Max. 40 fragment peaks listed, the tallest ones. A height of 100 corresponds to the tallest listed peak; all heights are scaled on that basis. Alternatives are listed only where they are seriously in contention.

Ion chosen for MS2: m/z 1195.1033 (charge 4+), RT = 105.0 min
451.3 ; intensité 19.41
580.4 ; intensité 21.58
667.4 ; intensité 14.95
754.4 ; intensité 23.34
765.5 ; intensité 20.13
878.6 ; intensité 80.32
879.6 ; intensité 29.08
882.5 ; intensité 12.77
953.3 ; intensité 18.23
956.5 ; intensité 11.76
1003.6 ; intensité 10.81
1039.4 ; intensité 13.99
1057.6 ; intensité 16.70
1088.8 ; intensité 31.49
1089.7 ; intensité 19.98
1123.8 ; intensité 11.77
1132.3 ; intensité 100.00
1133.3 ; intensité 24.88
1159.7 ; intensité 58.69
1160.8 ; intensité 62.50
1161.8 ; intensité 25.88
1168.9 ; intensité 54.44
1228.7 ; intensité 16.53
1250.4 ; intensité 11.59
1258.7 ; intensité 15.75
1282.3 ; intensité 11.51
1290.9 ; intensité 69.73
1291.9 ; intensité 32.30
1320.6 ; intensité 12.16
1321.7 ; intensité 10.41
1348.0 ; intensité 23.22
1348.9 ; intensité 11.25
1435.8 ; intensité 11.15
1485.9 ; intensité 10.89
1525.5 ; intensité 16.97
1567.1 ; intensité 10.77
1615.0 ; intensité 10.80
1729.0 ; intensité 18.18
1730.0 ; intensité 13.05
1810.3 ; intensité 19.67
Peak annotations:
y1 451.3
y2 580.4
y3 667.4
y4 754.4
b4 765.5
b5 878.6
b5 iso1 879.6
y6 882.5
b7 1088.8
b7 iso1 1089.7
y19 2+ 1132.3
b8 1159.7
y20 2+ 1160.8
a9 1228.7
y22 2+ 1290.9
y23 2+ 1348.0
y26 2+ 1525.5
b13 1729.0
b13 iso1 1730.0
y31 2+ 1810.3
Rank 1: (tmtpro)-ALLYLPIAPEVEDPEENPYGPPPDAVQTSLMDEGASSEK(tmtpro) (0.90)
Mass error: -0.5 ppm; Backbone bonds with an ion: 14 of 38; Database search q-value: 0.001; Source protein: Retinoblastoma-binding protein 5 (RBBP5, Q15291); Taxon: Homo sapiens; Order not fixed by the main ion series: A1-Y4, P6-I7, P9-D13, P14-E16, P18-Y19, P21-E33, G34-A35

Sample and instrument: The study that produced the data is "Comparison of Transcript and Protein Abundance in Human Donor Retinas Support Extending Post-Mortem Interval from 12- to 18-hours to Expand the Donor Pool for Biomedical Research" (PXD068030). The sample originates from Homo sapiens. Retina punches were lysed in SDS/TEAB by bead beating and sonication, then S-Trap trypsin digested and TMTpro 16-plex labelled. The mixture was split into 20 online high-pH fractions, then run on low-pH 140-min RP LC on an Orbitrap Eclipse with SPS-MS3. The sample: material: retina (macular punch inferior to fovea); mixed in multiplex: post-mortem interval 12 h and 18 h, 7 donors; fraction: high pH fraction 27% acetonitrile. The digesting enzyme was trypsin. For these measurements the instrument was Orbitrap Eclipse and fragmentation was done by CID. MS2 resolution: low (0.5 m/z tolerance).